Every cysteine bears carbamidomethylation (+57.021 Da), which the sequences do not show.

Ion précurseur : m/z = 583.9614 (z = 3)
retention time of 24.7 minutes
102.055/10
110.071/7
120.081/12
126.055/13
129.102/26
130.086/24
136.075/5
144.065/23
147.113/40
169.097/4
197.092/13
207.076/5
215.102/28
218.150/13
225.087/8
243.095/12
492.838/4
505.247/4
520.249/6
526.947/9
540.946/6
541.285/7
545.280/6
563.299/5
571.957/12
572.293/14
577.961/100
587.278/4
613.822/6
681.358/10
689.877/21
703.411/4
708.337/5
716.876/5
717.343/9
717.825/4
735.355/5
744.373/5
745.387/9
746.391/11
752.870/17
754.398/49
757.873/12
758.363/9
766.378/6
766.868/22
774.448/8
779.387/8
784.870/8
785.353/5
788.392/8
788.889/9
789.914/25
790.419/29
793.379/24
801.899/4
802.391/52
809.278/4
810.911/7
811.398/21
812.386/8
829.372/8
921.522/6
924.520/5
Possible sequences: {"[+42.0106]-EAETRAEFAERTVAK": 0.99}
Modified residues: acetylation on the N-terminus
Elemental formula: C74H120N22O27
Theoretical neutral mass: 1748.8693 Da
Cleavages seen: 9 of 14
Source protein: Tropomyosin alpha-4 chain (TPM4, P67936)
Protein positions: 198-212
Organism: Homo sapiens
Order not fixed by the main ion series: T4-E7, E10-T12
Peak annotations:
imm(E)	102.055
imm(F)	120.081
y_1-H2O+	129.102
y_1-NH3+	130.086
a_1+	144.065
y_1+	147.113
a_2+	215.102
y_2+	218.150
b_2-H2O+	225.087
b_2+	243.095
y_14+++	526.947
parent-H2O+++	577.961
y_12-NH3++	681.358
y_12++	689.877
y_6+	703.411
b_12-H2O++	708.337
b_12++	717.343
y_13-H2O++	745.387
y_13++	754.398
b_13-H2O++	757.873
b_13-NH3++	758.363
b_13++	766.868
y_7+	774.448
y_14++	789.914
y_14++ 13C	790.419
b_14-H2O++	793.379
b_14++	802.391
b_7+	829.372
y_8+	921.522

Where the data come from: Species sampled: Homo sapiens. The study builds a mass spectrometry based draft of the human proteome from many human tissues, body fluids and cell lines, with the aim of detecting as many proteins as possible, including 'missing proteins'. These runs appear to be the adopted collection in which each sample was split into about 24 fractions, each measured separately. Cleaved with trypsin. Fragmentation by HCD.